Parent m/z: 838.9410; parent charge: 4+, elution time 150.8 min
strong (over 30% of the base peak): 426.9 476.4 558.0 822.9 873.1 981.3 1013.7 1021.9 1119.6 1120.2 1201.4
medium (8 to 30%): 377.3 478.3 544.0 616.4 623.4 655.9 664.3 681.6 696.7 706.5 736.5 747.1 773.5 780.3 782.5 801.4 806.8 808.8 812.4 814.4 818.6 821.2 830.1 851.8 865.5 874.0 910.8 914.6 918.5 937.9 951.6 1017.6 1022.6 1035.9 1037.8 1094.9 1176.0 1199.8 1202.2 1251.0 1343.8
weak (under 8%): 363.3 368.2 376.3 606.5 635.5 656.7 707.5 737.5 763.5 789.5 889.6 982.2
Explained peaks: y17^2+ at 1120.2, y15^2+ at 1021.9, b8^2+ at 558.0, y18^2+ at 1201.4, b7^2+ at 476.4, b6^2+ at 426.9, y19^2+ at 1251.0, b5^2+ at 377.3, b4 at 616.4, b7 at 951.6, b10^2+ at 655.9, y1 at 376.3
Candidates, best first:
- (+229.16)-NNASHVVYPVPGN(+0.98)LEEEEWVRPVMK(+229.16) [doubtful, 25%]
- (+229.16)-NNASHVVYPVPGNLEEEEWVR(+0.98)PVMK(+229.16) [doubtful, 5%]
Neutral mass: 3351.735 Da

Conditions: Sampled organism(s): Homo sapiens. Experimental condition: run type: fraction series; strain: Jurkat; material: cells; health: T-cell acute lymphoblastic leukemia cell line; time: 4 hours; tmt channels: vehicle (DMSO) x3, ALV1 1 µM, ALV2 1 µM; fraction: 22. Digest: trypsin. MS/MS on Orbitrap Fusion Lumos, fragmentation by CID. Fragment m/z values are accurate only to about 0.5.